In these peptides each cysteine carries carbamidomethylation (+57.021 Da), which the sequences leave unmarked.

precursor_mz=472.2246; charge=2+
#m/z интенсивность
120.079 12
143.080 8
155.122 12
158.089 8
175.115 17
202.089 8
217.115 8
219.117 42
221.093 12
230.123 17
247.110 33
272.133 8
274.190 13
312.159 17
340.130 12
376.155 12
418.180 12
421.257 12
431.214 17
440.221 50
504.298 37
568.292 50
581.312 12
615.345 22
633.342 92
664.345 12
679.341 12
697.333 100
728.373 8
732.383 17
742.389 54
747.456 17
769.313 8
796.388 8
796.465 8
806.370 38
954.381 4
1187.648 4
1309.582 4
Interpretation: M[+15.9949]VEM[+15.9949]FVR
Est. probability: 0.99
Could also be: nothing close
Modified residues: oxidation on M1 and oxidation on M4; Mass error: +4.6 ppm; Intensity explained: 41%; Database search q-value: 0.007; Measured neutral mass: 942.435 Da; Order not fixed by the main ion series: none
Matched peaks: 120.08 -> F immonium | 219.12 -> a2 | 247.11 -> b2 | 274.19 -> y2 | 376.16 -> b3 | 421.26 -> y3 | 440.22 -> precursor-64^2 | 568.29 -> y4 | 697.33 -> y5 | 769.31 -> b6 | 796.39 -> y6

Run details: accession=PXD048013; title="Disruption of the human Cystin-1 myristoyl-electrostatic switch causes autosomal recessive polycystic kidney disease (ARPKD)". The sample derives from Mus musculus. Recorded for this sample: material: tandem affinity purification eluate from stable cell line lysate. Proteins were cut into peptides with trypsin. The mass spectrometer used for acquisition was TripleTOF 5600.